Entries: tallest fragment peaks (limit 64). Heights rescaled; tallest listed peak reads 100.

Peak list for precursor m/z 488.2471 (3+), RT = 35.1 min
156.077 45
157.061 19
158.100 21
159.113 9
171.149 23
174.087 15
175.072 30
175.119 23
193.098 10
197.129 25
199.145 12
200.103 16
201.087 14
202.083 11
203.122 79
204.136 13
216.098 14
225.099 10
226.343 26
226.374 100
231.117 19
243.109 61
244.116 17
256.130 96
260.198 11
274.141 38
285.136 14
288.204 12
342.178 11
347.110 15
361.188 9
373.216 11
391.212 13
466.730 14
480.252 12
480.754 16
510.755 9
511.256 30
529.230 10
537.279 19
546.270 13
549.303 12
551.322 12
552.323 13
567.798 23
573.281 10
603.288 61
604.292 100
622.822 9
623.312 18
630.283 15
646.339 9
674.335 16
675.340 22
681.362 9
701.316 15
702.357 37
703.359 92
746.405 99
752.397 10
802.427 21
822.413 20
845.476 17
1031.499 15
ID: NSQLAQFHFTNR
Assignment confidence: probable
Modified residues: none | Molecular formula: C64H95N21O19 | Intensity explained: 6% | Bond coverage: 5 of 11 | Taxon: Homo sapiens | Order not shown by the fragments: N1-S2, Q3-L4, A5-F7, F9-N11
Fragment ions: 175.12 is y1 | 537.28 is y4 | 674.34 is y5 | 510.76 is y8²⁺ | 202.08 is b2 | 174.09 is a2

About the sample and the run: Sampled organism(s): Homo sapiens. Proteins were subjected to digestion with trypsin. Spectra were recorded on Orbitrap Exploris 480 using HCD fragmentation.